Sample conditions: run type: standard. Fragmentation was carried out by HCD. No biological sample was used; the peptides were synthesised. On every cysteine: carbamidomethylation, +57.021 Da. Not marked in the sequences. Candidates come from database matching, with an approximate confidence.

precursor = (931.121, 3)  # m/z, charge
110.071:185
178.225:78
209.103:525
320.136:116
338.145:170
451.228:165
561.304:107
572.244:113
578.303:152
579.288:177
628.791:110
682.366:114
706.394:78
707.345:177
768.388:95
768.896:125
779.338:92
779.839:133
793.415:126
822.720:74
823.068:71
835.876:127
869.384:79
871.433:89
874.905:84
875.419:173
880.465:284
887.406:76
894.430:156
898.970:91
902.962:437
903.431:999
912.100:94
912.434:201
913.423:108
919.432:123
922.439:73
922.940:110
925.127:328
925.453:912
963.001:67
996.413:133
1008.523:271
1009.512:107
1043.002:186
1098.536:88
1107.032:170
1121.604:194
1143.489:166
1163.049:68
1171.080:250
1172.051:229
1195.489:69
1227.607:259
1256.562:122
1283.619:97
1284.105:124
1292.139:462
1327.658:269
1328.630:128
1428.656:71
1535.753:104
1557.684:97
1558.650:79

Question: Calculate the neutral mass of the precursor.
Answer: (m/z − 1.00728) × 3 = 2790.341 Da.

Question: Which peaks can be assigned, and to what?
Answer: y4+ = 578.303, y5+ +K = 706.394, y7+ +SS = 880.465, y8+ +Q = 1008.523, y9+ +L = 1121.604, y9++ = 561.304, y11++ +EI = 682.366, y13+ +GD = 1535.753, y13++ = 768.388, y16++ +EFL = 963.001, y17++ +C = 1043.002, y18++ +Q = 1107.032, y19++ +Q = 1171.080, y20++ +L = 1227.607, y21++ +E = 1292.139, y22++ +A = 1327.658, b2+ +HA = 209.103, b3+ +E = 338.145, b4+ +L = 451.228, b5+ +Q = 579.288, b6+ +Q = 707.345, b8+ +CE = 996.413, b9+ +F = 1143.489, b9++ = 572.244, b10+ +L = 1256.562, b10++ = 628.791, b13+ +GDE = 1557.684, b13++ = 779.338, b14++ +I = 835.876, y21-NH3++ = 1283.619, b3-H2O+ = 320.136, b19-H2O++ = 1098.536, b20-NH3++ = 1163.049, precursor-H2O+++ = 925.127, precursor-NH3+++ = 925.453, imm H = 110.071, y13++ M+1 = 768.896, b13++ M+1 = 779.839

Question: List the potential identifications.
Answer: HAELQQCEFLGDEILQSSKQFQR
Conf.: very strong

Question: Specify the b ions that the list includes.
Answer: b2, b3, b4, b5, b6, b8, b9, b10, b13 and b14.

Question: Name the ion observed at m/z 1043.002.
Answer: m/z 1043.002, ion y17++, the last 17 residues (CEFLGDEILQSSKQFQR), charge 2+.